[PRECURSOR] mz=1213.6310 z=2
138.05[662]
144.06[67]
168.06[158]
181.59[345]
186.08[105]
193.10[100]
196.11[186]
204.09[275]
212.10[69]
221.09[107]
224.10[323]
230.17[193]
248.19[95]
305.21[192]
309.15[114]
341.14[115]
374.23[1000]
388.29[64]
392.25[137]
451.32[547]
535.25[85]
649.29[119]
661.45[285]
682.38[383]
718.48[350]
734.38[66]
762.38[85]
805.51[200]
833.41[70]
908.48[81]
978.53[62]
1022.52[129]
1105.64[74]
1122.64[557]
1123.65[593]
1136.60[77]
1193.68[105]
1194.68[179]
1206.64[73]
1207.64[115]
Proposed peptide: [+304.2071]-S[+79.9663]PPNPENIAPGYSGPLK[+304.2071] [very high]
PTMs: a TMTpro tag on the N-terminus, phosphorylation on S1 and a TMTpro tag on K17
Chemical formula: C94[13C]14H171N22[15N]4O34P
Calculated mass: 2425.2540 Da
Precursor mass error: -2.7 ppm
Cleavages seen: 6 of 16
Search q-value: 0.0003
Protein match: Myozenin-2 (Myoz2, Q9JJW5)
Protein's organism: Mus musculus
Annotated peaks: 305.21 tag ion, 309.15 internal-PPN, 341.14 internal-NPE, 451.32 y1, 535.25 internal-PPNPE, 649.29 internal-PPNPEN, 661.45 y3, 682.38 b4-H3PO4, 718.48 y4, 805.51 y5, 908.48 b6-H3PO4, 1022.52 b7-H3PO4, 1122.64 y8, 1123.65 y8 13C, 1193.68 y9, 1206.64 b9-H3PO4

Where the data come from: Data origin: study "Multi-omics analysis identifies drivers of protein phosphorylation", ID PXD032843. The biological source of the sample is Mus musculus. Sample conditions: strain: Collaborative Cross strains (mixed in multiplex); material: heart; treatment: fasted 6 hours; extract: Fe-NTA phosphopeptide enrichment; multiplexed samples: male and female mice of 58 Collaborative Cross strains plus pooled reference. The proteins underwent trypsin digestion. Fragmented using HCD.